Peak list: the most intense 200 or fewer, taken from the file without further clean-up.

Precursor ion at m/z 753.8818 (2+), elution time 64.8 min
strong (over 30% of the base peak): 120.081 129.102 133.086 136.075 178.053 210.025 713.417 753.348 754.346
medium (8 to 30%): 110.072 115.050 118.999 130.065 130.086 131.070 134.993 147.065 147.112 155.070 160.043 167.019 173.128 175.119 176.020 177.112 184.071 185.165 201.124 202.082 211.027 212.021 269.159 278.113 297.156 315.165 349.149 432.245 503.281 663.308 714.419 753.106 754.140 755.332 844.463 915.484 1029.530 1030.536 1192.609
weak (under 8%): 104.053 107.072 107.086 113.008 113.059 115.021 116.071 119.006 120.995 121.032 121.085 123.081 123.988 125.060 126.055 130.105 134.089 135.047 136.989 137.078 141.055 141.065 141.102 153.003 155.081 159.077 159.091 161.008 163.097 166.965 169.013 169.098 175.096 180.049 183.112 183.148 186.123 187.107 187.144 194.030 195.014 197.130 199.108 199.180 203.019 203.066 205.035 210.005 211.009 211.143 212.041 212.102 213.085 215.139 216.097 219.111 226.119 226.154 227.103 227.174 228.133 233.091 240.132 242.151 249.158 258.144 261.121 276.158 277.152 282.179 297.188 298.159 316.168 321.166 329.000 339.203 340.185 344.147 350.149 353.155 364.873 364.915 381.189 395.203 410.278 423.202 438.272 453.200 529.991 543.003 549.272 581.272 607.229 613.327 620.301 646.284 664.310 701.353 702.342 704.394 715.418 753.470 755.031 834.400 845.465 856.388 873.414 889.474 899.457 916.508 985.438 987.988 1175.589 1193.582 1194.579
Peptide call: (carb)-ASIYNAMPLAGVEK (0.80); or anything else (0.20)
Measured neutral mass: 1505.749 Da
Identified fragments:
ion	m/z
y1	147.112
y2	276.158
y4	432.245
y5	503.281
y7	713.417
y8	844.463
y9	915.484
y10	1029.530
y11	1192.609
b1	115.050
b2	202.082
b3	315.165
b6	663.308
y1-H2O	129.102
y1-NH3	130.086
y2-H2O	258.144
b2-H2O	184.071
b3-H2O	297.156
b6-NH3	646.284
AGV internal	228.133
LAG internal	242.151
PLA internal	282.179
PLAG internal	339.203
YNA internal	349.149
PLAGV internal	438.272
Imm-M	104.053
Imm-Y	136.075
y1-H2O 13C	130.105
Imm-Y 13C	137.078
b3-H2O 13C	298.159
b3 13C	316.168
YNA internal 13C	350.149
b6 13C	664.310
y7 13C	714.419
y7 13C2	715.418
y8 13C	845.465
y10 13C	1030.536

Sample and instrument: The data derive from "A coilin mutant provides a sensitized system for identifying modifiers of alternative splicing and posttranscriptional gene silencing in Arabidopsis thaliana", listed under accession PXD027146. Species of origin: Arabidopsis thaliana. Recorded for this sample: strain: Col-0; material: seedlings; time: 2 weeks old. The protease used was trypsin. Data were collected with HCD fragmentation on Q Exactive.